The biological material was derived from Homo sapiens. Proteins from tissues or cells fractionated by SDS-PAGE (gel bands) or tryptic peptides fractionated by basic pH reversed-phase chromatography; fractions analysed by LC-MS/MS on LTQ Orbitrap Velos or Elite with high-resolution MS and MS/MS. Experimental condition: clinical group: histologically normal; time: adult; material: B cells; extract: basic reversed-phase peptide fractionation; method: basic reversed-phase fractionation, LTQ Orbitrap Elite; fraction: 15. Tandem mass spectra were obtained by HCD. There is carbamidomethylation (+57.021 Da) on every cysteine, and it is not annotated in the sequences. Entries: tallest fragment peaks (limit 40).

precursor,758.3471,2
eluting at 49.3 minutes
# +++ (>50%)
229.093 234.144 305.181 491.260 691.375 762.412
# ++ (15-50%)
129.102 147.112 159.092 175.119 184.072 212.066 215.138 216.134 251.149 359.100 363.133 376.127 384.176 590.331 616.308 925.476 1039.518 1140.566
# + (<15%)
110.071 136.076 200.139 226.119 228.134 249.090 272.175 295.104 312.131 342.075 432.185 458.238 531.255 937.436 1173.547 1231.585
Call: NNM[Oxidation]TNYATVWASK [near certain, 99%]
Mods: oxidation on M3 | Calculated mass: 1514.6824 Da | Explained intensity: 75% | Protein match: ATP-dependent RNA helicase A (DHX9, Q08211) | Observed mass: 1514.680 Da
Fragment assignments: y4+ = 491.260 | y7+ = 762.412 | y2+ = 234.144 | y3+ = 305.181 | b2+ = 229.093 | y6+ = 691.375 | y8+ = 925.476 | y1-H2O+ = 129.102 | y10+ = 1140.566 | y9+ = 1039.518 | imm(W) = 159.092 | y1+ = 147.112 | b2-NH3+ = 212.066 | b3+ = 376.127 | y5+ = 590.331 | b3-NH3+ = 359.100 | y2-H2O+ = 216.134 | int(NM[Oxidation]T) = 363.133 | b3-CH4SO+ = 312.131 | int(ATVW) = 458.238 | imm(Y) = 136.076 | int(M[Oxidation]T) = 249.090